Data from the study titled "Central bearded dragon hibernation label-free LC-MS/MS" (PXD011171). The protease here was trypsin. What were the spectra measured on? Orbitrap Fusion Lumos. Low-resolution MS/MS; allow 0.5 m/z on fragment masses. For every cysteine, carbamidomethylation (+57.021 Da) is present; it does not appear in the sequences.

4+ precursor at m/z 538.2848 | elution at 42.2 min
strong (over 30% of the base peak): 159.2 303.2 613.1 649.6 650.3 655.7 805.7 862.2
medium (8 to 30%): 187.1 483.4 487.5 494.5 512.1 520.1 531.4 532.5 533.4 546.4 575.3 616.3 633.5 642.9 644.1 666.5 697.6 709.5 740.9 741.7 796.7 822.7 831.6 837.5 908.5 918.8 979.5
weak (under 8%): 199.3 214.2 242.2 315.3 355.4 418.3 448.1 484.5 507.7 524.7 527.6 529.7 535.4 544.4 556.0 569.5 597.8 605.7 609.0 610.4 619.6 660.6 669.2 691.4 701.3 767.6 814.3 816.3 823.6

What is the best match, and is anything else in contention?
SVQLIESKASKAAQYQDQR
ID confidence: secure, 99%

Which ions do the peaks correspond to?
[(303.2, "y2"), (418.3, "y3"), (546.4, "y4"), (709.5, "y5"), (355.4, "y5^2"), (837.5, "y6"), (908.5, "y7"), (979.5, "y8"), (597.8, "y10^2"), (633.5, "y11^2"), (697.6, "y12^2"), (740.9, "y13^2"), (494.5, "y13^3"), (805.7, "y14^2"), (862.2, "y15^2"), (575.3, "y15^3"), (918.8, "y16^2"), (655.7, "y17^3"), (187.1, "b2"), (315.3, "b3"), (691.4, "y5-H2O"), (159.2, "a2"), (613.1, "y16^3 or b12-H2O^2")]

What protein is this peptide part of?
Complement C3 (C3, A0ABM5FQH8), residues 663 to 681.

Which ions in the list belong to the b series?
b2 and b3.